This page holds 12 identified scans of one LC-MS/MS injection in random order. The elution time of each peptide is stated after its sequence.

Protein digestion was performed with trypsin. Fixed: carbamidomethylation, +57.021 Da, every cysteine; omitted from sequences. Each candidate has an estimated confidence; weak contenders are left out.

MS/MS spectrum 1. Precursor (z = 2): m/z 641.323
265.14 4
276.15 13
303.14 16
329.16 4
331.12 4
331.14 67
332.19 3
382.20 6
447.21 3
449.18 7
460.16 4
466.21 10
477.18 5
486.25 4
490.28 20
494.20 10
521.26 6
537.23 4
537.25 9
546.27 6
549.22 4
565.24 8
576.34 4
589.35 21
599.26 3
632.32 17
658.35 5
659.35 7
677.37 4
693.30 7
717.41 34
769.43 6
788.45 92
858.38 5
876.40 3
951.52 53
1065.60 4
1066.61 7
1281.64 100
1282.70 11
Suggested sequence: CGLYAQVTIEK
How sure: 0.99
Matched peaks: 1281.64 (precursor); 788.45 (y7); 331.14 (b3); 951.52 (y8); 717.41 (y6); 589.35 (y5); 490.28 (y4); 632.32 (precursor-H2O^2); 303.14 (a3); 276.15 (y2); 466.21 (a4); 494.20 (b4); 537.25 (a5); 565.24 (b5); 693.30 (b6)
RT (min): 33.8

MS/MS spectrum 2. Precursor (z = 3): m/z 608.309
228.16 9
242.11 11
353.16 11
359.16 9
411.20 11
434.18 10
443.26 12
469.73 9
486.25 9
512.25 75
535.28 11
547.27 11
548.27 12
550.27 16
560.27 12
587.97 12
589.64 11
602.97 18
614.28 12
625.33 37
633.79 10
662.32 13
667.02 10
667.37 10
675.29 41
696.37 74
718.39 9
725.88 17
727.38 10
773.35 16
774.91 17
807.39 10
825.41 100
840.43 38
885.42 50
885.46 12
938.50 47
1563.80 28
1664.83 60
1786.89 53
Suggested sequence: GTTDDKGPILEALYAMK
How sure: 0.99
Matched peaks: 825.41 (y7); 512.25 (y4); 696.37 (y6); 1664.83 (y15); 885.42 (b9); 938.50 (y8); 675.29 (b7); 625.33 (y5); 1563.80 (y14); 242.11 (b3-H2O); 667.37 (y12^2); 807.39 (y7-H2O)
RT (min): 64.7

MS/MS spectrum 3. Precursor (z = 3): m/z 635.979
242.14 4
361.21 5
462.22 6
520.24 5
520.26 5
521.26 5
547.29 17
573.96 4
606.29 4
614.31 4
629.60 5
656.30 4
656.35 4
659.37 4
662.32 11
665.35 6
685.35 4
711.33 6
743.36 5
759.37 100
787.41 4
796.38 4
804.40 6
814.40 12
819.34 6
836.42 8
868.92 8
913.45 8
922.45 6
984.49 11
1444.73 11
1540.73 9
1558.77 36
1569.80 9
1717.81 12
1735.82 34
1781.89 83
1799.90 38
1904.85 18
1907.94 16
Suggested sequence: GIEDKLQEAYPDWSVR
How sure: 0.99
Matched peaks: 759.37 (y6); 1735.82 (y14); 547.29 (y4); 1717.81 (y14-H2O); 984.49 (b9); 662.32 (y5); 913.45 (b8); 922.45 (y7); 361.21 (y3); 656.35 (b6)
RT (min): 54.6

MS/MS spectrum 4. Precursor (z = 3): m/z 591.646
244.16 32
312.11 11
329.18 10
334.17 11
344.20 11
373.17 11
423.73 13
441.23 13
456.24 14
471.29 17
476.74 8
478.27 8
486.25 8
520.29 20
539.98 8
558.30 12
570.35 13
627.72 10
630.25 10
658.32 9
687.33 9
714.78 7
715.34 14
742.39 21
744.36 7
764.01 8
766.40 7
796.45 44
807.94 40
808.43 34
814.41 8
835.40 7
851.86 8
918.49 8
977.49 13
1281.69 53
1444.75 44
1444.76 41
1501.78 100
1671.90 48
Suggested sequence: TGLGYLEKDPEVNIPK
How sure: 0.99
Matched peaks: 1501.78 (y13); 1281.69 (y11); 1671.90 (y15); 796.45 (y7); 1444.76 (y12); 807.94 (y14^2); 742.39 (y13-H2O^2); 520.29 (y9^2); 471.29 (y4); 456.24 (y8^2); 570.35 (y5); 977.49 (b9); 329.18 (b4); 486.25 (internal-LEKD)
RT (min): 46.4

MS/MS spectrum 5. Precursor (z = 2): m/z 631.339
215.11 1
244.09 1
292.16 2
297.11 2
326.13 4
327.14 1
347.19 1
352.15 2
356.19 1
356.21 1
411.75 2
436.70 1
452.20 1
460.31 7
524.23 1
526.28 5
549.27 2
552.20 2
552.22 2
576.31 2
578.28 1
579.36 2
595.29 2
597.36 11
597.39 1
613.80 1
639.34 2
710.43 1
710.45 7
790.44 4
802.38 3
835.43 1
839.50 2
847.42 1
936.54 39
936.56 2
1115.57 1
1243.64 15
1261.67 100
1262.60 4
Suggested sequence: [Gln->pyro-Glu]-QVDPELHTLVK
How sure: 0.99
Matched peaks: 1261.67 (precursor); 597.36 (y5); 710.45 (y6); 460.31 (y4); 526.28 (y9^2); 802.38 (b7); 936.56 (y8); 579.36 (y5-H2O); 839.50 (y7); 411.75 (y7-NH3^2); 549.27 (b10-H2O^2); 552.22 (b5); 1115.57 (b10); 524.23 (a5)
RT (min): 44.3

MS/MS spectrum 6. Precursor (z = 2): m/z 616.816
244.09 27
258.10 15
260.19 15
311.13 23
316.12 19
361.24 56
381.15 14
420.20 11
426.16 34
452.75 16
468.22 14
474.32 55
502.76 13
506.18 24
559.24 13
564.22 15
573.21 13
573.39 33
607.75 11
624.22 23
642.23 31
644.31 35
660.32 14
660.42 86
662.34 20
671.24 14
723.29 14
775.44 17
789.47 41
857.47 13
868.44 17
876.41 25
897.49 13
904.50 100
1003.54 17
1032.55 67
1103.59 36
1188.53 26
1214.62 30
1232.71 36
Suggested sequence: EAGADESVLTLK
How sure: 0.99
Matched peaks: 904.50 (y8); 660.42 (y6); 1032.55 (y10); 361.24 (y3); 474.32 (y4); 789.47 (y7); 1103.59 (y11); 426.16 (b5-H2O); 573.39 (y5); 642.23 (b7-H2O); 311.13 (b4-H2O); 452.75 (y8^2); 258.10 (b3); 260.19 (y2); 573.21 (b6)
RT (min): 32.5

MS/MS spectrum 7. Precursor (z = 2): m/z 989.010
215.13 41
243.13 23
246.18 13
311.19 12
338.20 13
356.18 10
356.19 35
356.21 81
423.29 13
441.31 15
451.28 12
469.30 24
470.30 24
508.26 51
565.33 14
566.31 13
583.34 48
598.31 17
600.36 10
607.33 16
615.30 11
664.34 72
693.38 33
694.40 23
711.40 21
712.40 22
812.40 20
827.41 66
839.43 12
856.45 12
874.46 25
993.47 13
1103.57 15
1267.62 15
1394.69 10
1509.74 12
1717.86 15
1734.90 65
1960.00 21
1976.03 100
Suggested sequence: EILLNQYLYYGVMMVK
How sure: 0.99
Matched peaks: 356.21 (b3); 664.34 (y6); 827.41 (y7); 1734.90 (y14); 508.26 (y4); 583.34 (b5); 356.19 (internal-LNQ); 693.38 (b6-H2O); 874.46 (b7); 469.30 (b4); 711.40 (b6); 607.33 (y5); 1103.57 (y9); 441.31 (a4); 1717.86 (y14-NH3); 565.33 (b5-H2O); 246.18 (y2); 338.20 (b3-H2O); 566.31 (b5-NH3); 451.28 (b4-H2O); 856.45 (b7-H2O); 1394.69 (y11)
RT (min): 90.9

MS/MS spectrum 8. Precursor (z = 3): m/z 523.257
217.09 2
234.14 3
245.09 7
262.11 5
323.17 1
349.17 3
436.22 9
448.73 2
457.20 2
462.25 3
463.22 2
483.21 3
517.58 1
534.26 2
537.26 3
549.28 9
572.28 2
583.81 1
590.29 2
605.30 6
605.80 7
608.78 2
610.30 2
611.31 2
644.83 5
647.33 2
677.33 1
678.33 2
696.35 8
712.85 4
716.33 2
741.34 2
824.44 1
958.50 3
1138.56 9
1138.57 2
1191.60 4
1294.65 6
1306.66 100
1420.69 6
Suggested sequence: FNPAAENKFSLDSK
How sure: 0.99
Matched peaks: 1306.66 (y12); 436.22 (y12^3); 549.28 (y5); 696.35 (y6); 245.09 (b2-NH3); 605.80 (y11^2 isotope); 605.30 (y11^2); 1420.69 (y13); 644.83 (y12-H2O^2); 1191.60 (y11-H2O); 483.21 (internal-PAAEN); 462.25 (y4); 349.17 (y3); 234.14 (y2); 534.26 (y9^2); 611.31 (internal-PAAENK); 678.33 (y6-H2O); 610.30 (b11^2); 1138.57 (y10); 517.58 (precursor-NH3^3); 824.44 (y7)
RT (min): 29.1

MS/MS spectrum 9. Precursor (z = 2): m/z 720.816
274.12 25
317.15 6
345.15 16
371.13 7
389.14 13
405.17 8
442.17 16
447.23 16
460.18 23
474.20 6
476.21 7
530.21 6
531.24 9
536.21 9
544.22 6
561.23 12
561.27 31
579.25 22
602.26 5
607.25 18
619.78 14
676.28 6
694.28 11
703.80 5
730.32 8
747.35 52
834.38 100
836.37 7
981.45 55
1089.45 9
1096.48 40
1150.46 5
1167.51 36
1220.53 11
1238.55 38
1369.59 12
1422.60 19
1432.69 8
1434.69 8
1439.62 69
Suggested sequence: AMAADFSWNNSAR
How sure: 0.99
Matched peaks: 834.38 (y7); 981.45 (y8); 747.35 (y6); 1096.48 (y9); 1238.55 (y11); 1167.51 (y10); 561.27 (y5); 274.12 (b3); 460.18 (b5); 579.25 (a6); 607.25 (b6); 345.15 (b4); 447.23 (y4); 442.17 (b5-H2O); 619.78 (y11^2); 389.14 (internal-MAAD); 1369.59 (y12); 694.28 (b7); 1220.53 (y11-H2O); 536.21 (internal-DFSW); 405.17 (internal-AADF); 730.32 (y6-NH3); 676.28 (b7-H2O); 1150.46 (y10-NH3)
RT (min): 38.1

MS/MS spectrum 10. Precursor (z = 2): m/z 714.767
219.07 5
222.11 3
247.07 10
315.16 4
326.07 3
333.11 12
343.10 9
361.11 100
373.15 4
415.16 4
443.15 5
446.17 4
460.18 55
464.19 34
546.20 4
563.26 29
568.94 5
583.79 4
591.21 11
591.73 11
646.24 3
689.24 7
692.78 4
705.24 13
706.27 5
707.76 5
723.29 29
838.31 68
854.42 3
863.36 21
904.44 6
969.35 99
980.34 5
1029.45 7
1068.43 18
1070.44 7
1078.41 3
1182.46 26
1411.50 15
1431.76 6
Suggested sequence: DMNVMDCVECR
How sure: 0.99
Matched peaks: 361.11 (b3); 969.35 (y7); 838.31 (y6); 460.18 (b4); 464.19 (y3); 563.26 (y4); 723.29 (y5); 1182.46 (y9); 1068.43 (y8); 333.11 (a3); 591.21 (b5); 591.73 (y9^2); 343.10 (b3-H2O); 706.27 (y5-NH3); 443.15 (b4-NH3); 446.17 (y3-H2O)
RT (min): 39.5

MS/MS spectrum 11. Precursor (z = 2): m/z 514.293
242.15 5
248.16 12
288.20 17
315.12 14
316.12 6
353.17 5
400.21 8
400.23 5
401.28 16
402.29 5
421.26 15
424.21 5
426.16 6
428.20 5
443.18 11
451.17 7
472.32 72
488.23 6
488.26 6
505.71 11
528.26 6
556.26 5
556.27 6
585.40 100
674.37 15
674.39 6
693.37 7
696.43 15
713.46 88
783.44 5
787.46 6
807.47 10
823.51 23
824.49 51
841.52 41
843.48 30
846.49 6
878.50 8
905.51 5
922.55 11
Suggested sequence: DAQQLAIIR
How sure: 0.99
Matched peaks: 585.40 (y5); 713.46 (y6); 472.32 (y4); 824.49 (y7-NH3); 841.52 (y7); 288.20 (y2); 401.28 (y3); 696.43 (y6-NH3); 421.26 (y7^2); 315.12 (b3); 443.18 (b4); 426.16 (b4-NH3); 556.27 (b5); 242.15 (internal-QL)
RT (min): 32.8

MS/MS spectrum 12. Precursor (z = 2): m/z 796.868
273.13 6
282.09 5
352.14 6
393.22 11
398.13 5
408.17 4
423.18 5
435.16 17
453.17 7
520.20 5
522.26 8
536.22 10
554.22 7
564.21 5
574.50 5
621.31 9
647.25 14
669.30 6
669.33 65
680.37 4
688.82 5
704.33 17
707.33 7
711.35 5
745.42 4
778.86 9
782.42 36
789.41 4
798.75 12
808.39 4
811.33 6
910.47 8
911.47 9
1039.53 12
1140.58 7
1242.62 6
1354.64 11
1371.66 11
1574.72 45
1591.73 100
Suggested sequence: YGMTTEQIFEAFR
How sure: 0.99
Matched peaks: 669.33 (y5); 782.42 (y6); 435.16 (b4-H2O); 1039.53 (y8); 1354.64 (y11-H2O); 393.22 (y3); 536.22 (b5-H2O); 911.47 (y7 isotope); 621.31 (y10^2); 522.26 (y4); 910.47 (y7); 1140.58 (y9); 453.17 (b4); 554.22 (b5); 811.33 (b7)
RT (min): 71.4